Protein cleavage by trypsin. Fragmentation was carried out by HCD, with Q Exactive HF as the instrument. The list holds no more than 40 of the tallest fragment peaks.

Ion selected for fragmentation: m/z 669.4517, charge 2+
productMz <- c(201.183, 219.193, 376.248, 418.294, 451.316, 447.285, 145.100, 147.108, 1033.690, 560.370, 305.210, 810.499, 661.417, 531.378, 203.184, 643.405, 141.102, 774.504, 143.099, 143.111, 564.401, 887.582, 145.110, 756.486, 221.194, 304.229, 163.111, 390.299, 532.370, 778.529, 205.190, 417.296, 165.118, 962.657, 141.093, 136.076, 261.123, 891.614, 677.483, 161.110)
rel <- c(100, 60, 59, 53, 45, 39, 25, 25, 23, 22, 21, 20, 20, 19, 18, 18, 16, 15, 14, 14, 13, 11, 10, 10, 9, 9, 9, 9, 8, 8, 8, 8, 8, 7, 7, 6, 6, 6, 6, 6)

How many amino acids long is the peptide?
7 residues.

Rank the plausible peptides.
[+304.2054]-AALTLLK[+304.2054] (99%)

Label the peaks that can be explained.
305.210	tag ion
376.248	b1
447.285	b2
451.316	y1
532.370	a3
560.370	b3
564.401	y2
643.405	b4-H2O
661.417	b4
677.483	y3
756.486	b5-H2O
774.504	b5
778.529	y4
887.582	b6
891.614	y5
962.657	y6

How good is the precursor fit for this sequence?
Error -1.1 ppm vs. calculated m/z 669.4524.

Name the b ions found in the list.
b1, b2, b3, b4, b5 and b6.

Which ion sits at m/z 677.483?
That peak, m/z 677.483, is y3: the last 3 residues (LLK), charge 1+.

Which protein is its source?
Large ribosomal subunit protein bL25 (rplY, B0JXF5), residues 46 to 52.